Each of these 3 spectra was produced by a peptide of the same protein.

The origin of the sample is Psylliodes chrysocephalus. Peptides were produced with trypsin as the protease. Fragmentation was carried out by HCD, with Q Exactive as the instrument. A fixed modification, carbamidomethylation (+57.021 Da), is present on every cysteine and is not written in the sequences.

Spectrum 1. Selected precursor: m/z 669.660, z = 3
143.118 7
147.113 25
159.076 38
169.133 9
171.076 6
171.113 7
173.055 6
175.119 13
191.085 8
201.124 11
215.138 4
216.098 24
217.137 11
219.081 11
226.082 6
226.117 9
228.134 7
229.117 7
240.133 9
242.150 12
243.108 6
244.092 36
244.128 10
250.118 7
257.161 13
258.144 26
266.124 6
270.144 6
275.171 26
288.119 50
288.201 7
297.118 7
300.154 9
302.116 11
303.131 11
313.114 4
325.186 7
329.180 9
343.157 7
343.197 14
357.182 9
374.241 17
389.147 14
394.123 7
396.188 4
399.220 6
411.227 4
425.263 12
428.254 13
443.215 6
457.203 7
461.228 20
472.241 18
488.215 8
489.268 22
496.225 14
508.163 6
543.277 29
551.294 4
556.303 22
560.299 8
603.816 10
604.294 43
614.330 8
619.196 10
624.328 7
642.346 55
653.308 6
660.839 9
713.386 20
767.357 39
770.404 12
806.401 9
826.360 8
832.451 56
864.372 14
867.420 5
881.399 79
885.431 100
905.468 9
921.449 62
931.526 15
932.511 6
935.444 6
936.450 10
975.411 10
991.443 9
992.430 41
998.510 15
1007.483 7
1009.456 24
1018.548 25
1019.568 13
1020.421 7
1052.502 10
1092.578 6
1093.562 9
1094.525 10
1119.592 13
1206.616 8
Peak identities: b9 = 885.431 | y7 = 881.399 | b6 = 642.346 | y5 = 604.294 | y8-NH3 = 992.430 | y6 = 767.357 | int(AGD) = 244.092 | b5 = 543.277 | y2 = 275.171 | y2-NH3 = 258.144 | y1 = 147.113 | y8 = 1009.456 | y4 = 489.268 | b7 = 713.386 | b4 = 472.241 | y3 = 374.241 | b10 = 998.510 | y8-H2O++ = 496.225 | b3 = 343.197 | y7-NH3 = 864.372 | y2-H2O = 257.161 | int(IQ) = 242.150 | b8 = 770.404 | int(VE-CO) = 201.124 | b2 = 244.128 | int(VEA) = 300.154 | b2-H2O = 226.117 | y8-H2O = 991.443 | int(AV) = 171.113 | int(VE) = 229.117 | int(YDD) = 394.123 | int(AV-CO) = 143.118 | b6-H2O = 624.328 | b3-H2O = 325.186 | int(VQ) = 228.134 | b9++ = 443.215 | int(NYDD) = 508.163 | int(GD) = 173.055 | int(QN) = 243.108 | b9-H2O = 867.420
Best hit: DKVEAVAGDIQNYDDVQK
Estimated confidence: confident, 99%

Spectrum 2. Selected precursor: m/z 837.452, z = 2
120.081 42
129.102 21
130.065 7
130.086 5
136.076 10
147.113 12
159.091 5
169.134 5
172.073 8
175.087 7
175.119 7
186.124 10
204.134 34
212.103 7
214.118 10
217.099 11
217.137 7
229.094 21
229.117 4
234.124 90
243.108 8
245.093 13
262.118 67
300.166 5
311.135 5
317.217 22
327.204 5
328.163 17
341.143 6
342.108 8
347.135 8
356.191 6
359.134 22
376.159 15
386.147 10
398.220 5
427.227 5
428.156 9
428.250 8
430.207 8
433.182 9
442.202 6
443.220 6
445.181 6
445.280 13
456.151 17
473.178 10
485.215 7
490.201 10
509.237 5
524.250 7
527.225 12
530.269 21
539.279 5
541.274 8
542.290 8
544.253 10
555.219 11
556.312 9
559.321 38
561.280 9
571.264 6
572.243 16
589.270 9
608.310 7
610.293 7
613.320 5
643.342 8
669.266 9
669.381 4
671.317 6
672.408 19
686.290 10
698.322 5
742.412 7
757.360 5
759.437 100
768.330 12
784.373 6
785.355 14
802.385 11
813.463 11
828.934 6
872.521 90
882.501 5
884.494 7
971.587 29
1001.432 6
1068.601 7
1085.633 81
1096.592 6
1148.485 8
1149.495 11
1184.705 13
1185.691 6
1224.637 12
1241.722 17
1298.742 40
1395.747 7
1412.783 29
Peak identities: y7 = 759.437 | y8 = 872.521 | a2 = 234.124 | y10 = 1085.633 | b2 = 262.118 | immonium F = 120.081 | y13 = 1298.742 | y5 = 559.321 | y2 = 204.134 | y14 = 1412.783 | y9 = 971.587 | b3-NH3 = 359.134 | y3 = 317.217 | int(NGG) = 229.094 | y1-H2O = 129.102 | y6 = 672.408 | y12 = 1241.722 | int(NGGV) = 328.163 | b6-NH3 = 572.243 | b3 = 376.159 | b8-NH3 = 785.355 | b2-NH3 = 245.093 | y4 = 445.280 | y11 = 1184.705 | y1 = 147.113 | b8 = 802.385 | b5-NH3 = 473.178 | int(VN) = 214.118 | b7-NH3 = 686.290 | y2-H2O = 186.124 | b5 = 490.201 | b6 = 589.270 | b4 = 433.182 | a6 = 561.280 | int(NG) = 172.073 | int(NQ) = 243.108 | y4-NH3 = 428.250 | y5-NH3 = 542.290 | y10-NH3 = 1068.601 | y14-NH3 = 1395.747 | y7-NH3 = 742.412 | int(LNQ) = 356.191 | b6-H2O = 571.264 | b8-H2O = 784.373 | parent-NH3++ = 828.934 | int(NVI) = 327.204 | y1-NH3 = 130.086
Best hit: NFNGGVNVISLNQLGK
Estimated confidence: confident, 99%
Further peaks fit a co-eluting peptide: FIHLSALNASETPNEAGLLPNGSR, 3+, precursor 836.77. Ions: y1 = 175.119 | b3 = 398.220 | y5 = 530.269 | y8 = 813.463 | y9 = 884.494 | y12 = 1224.637

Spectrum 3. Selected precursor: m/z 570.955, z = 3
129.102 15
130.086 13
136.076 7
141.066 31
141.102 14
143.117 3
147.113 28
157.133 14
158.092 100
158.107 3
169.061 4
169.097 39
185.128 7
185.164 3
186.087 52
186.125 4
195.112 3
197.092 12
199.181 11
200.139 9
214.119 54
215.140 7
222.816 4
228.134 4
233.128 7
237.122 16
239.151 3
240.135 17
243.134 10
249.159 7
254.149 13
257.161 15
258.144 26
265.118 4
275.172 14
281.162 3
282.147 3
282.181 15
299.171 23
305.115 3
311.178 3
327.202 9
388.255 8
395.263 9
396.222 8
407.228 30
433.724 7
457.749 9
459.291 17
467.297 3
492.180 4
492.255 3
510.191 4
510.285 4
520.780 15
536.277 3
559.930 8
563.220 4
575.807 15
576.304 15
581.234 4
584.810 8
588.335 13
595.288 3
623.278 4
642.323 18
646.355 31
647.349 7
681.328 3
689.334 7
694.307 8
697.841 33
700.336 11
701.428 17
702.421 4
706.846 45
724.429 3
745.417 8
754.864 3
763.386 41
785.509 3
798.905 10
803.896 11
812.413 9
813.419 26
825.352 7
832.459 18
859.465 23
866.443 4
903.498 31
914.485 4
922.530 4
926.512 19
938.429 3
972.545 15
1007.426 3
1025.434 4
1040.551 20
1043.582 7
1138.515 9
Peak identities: a2 = 158.092 | b2 = 186.087 | y12++ = 706.846 | y13++ = 763.386 | y12-H2O++ = 697.841 | y8 = 903.498 | y1 = 147.113 | y2-NH3 = 258.144 | b3 = 299.171 | y9 = 1040.551 | y11++ = 642.323 | y7 = 832.459 | y4 = 459.291 | y10-H2O++ 13C = 576.304 | y1-H2O = 129.102 | y2-H2O = 257.161 | y9++ = 520.780 | y10-H2O++ = 575.807 | int(AI-CO) = 157.133 | y2 = 275.172 | y5 = 588.335 | y1-NH3 = 130.086 | int(IE) = 243.134 | y14++ = 798.905 | y3 = 388.255 | y10++ = 584.810 | int(IE-CO) = 215.140 | int(AI) = 185.128 | int(EDQH) = 510.191 | b2-NH3 = 169.061 | b3-NH3 = 282.147 | b3-H2O = 281.162
Best hit: NAIEDQHAMLEALQK
Estimated confidence: confident, 99%

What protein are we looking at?
NAD(P)-binding domain-containing protein (PSYICH_LOCUS11810, A0A9P0D575).

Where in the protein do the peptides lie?
DKVEAVAGDIQNYDDVQK (76-93), NAIEDQHAMLEALQK (157-171), NFNGGVNVISLNQLGK (204-219).

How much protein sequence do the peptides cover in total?
That is 49 of 249 residues, so 20%.